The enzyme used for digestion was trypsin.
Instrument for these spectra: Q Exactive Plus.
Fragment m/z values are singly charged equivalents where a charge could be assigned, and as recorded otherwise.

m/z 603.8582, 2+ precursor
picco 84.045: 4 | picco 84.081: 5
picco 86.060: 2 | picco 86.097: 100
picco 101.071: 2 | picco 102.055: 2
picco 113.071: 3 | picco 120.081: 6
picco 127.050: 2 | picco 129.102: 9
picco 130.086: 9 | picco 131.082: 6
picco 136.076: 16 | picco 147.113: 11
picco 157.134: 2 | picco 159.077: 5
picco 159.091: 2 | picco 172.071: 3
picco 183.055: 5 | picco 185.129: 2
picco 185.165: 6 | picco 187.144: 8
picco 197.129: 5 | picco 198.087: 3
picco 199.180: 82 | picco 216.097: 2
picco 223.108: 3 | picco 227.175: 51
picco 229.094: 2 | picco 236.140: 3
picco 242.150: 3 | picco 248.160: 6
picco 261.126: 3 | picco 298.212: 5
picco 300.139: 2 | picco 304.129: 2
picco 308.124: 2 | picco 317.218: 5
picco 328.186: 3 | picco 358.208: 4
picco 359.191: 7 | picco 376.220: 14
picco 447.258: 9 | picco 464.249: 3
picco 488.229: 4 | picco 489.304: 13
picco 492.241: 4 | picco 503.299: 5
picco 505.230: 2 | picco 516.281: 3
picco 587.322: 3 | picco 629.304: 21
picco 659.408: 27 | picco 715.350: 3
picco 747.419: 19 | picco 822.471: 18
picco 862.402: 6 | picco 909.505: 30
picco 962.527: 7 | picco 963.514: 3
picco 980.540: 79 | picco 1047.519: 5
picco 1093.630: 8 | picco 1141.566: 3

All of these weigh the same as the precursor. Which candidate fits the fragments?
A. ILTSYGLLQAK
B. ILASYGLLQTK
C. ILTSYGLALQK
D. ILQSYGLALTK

Answer: B, ILASYGLLQTK. b and y ion matches: 4 for A, 11 for B, 4 for C and 5 for D.

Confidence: confident, 99%
Fragment annotation: 84.05 Imm-Q-NH3, 84.08 Imm-K-NH3, 86.10 Imm-L/I, 101.07 Imm-Q, 129.10 y1-H2O, 130.09 y1-NH3, 131.08 internal AS-CO, 136.08 Imm-Y, 147.11 y1, 157.13 internal LA-CO, 159.08 internal AS, 185.13 internal LA, 199.18 a2, 227.18 b2, 242.15 internal LQ, 248.16 y2, 298.21 b3, 308.12 internal SYG, 358.21 y3-H2O, 359.19 y3-NH3, 376.22 y3, 447.26 internal YGLL, 489.30 y4, 587.32 b6-H2O, 659.41 y6, 822.47 y7, 909.51 y8, 962.53 y9-H2O, 963.51 y9-NH3, 980.54 y9, 1093.63 y10